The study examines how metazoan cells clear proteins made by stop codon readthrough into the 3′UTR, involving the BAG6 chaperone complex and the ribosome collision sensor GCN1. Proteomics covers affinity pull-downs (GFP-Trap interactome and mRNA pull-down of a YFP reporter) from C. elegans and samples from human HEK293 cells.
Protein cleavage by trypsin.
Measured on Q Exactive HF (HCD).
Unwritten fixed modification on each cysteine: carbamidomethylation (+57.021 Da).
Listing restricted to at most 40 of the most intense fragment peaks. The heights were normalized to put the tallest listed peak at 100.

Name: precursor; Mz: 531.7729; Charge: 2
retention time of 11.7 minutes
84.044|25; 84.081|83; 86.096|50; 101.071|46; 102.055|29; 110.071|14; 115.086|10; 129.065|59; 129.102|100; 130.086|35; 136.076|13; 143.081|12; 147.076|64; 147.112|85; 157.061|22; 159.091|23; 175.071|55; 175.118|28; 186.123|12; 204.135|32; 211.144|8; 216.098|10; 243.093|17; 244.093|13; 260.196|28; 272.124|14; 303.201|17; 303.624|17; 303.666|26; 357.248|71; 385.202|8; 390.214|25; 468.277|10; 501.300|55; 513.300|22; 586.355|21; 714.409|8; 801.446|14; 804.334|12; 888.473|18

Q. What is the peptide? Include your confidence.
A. SSSSQTQPLK [0.99]

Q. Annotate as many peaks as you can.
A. [(84.044, "immonium Q-NH3"), (84.081, "immonium K-NH3"), (86.096, "immonium L/I"), (101.071, "immonium Q"), (129.102, "y1-H2O"), (130.086, "y1-NH3"), (147.076, "a2"), (147.112, "y1"), (157.061, "b2-H2O"), (175.071, "b2"), (211.144, "internal-PL"), (216.098, "internal-SQ"), (244.093, "b3-H2O"), (260.196, "y2"), (357.248, "y3"), (468.277, "y4-NH3"), (586.355, "y5"), (714.409, "y6"), (801.446, "y7"), (888.473, "y8")]

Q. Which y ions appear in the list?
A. y1, y2, y3, y5, y6, y7 and y8.

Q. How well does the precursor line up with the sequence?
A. Compared with the calculated m/z (531.7749), the error amounts to -3.8 ppm.